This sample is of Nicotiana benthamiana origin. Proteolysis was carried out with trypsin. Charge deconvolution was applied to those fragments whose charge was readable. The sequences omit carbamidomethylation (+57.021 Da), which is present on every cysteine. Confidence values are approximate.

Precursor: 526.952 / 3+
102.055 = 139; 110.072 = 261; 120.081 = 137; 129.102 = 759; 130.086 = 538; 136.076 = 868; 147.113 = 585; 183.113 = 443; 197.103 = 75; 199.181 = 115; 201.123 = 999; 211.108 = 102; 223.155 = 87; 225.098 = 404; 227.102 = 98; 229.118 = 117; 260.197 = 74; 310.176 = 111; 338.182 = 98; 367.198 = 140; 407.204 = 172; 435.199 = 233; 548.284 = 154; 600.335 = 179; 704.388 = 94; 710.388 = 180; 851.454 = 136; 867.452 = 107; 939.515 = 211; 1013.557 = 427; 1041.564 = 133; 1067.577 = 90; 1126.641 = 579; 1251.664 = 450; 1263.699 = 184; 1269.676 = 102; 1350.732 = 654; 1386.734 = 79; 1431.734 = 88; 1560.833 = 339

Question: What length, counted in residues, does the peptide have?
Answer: Length: 13 residues.

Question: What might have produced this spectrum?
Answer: EVSHIFRPFVGYK 99%

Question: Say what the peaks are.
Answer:
- 102.06: a1
- 110.07: H immonium
- 120.08: F immonium
- 129.10: y1-H2O
- 130.09: y1-NH3
- 136.08: Y immonium
- 147.11: y1
- 197.10: int(SH-CO)
- 201.12: a2
- 211.11: b2-H2O
- 225.10: int(SH)
- 229.12: b2
- 310.18: y2
- 338.18: int(SHI)
- 367.20: y3
- 435.20: b4-H2O
- 548.28: b5-H2O
- 710.39: y6
- 851.45: b7-H2O
- 1013.56: y8
- 1126.64: y9
- 1251.66: b11-H2O
- 1263.70: y10
- 1269.68: b11
- 1350.73: y11

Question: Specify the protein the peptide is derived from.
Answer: U1 small nuclear ribonucleoprotein A-like isoform X1 (LOC104225820, A0A1U7WFH3, Nicotiana sylvestris), residues 148 to 160 (other genes whose proteins hold it: 1).

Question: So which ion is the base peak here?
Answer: The m/z 201.123 peak is a2, meaning the first 2 residues (EV), charge 1+, minus CO.

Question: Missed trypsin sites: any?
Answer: None were missed.